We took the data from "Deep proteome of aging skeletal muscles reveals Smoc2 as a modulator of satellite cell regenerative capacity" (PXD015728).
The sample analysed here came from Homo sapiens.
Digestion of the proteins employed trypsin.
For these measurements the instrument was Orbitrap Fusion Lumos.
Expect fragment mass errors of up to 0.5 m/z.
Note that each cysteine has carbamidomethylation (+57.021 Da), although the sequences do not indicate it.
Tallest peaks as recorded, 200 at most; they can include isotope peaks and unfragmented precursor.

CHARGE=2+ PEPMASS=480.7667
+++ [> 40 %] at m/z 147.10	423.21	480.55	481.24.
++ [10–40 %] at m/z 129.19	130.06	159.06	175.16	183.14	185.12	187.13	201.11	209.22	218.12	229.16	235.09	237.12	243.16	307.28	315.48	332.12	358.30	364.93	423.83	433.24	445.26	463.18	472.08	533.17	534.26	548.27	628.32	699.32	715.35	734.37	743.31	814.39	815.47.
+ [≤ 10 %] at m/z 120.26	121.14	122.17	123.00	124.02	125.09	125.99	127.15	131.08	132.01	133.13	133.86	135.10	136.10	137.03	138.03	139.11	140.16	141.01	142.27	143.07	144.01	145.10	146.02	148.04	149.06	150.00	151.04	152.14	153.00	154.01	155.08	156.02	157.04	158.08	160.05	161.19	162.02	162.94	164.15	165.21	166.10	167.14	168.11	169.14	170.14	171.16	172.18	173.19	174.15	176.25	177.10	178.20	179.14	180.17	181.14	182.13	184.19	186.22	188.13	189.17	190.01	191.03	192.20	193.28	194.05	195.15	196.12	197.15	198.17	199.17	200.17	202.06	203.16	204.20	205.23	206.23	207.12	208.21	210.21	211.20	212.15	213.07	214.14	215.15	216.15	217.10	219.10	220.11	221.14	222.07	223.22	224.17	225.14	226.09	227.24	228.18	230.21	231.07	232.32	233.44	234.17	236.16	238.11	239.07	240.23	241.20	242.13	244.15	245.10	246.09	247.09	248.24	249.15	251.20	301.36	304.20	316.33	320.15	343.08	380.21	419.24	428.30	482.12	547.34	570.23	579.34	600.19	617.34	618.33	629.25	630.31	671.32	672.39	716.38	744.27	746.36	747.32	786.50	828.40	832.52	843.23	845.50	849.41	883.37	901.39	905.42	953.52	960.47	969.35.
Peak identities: y1 147.10, y2 218.12, y3 332.12, y4 433.24, b6 743.31, b7 814.39, y2-NH3 201.11, b2-NH3 249.15, immonium Y 136.10, b6 13C 744.27, b7 13C 815.47
Sequence: KHVYTNAK
Confidence: 70%
Measured neutral mass: 959.519 Da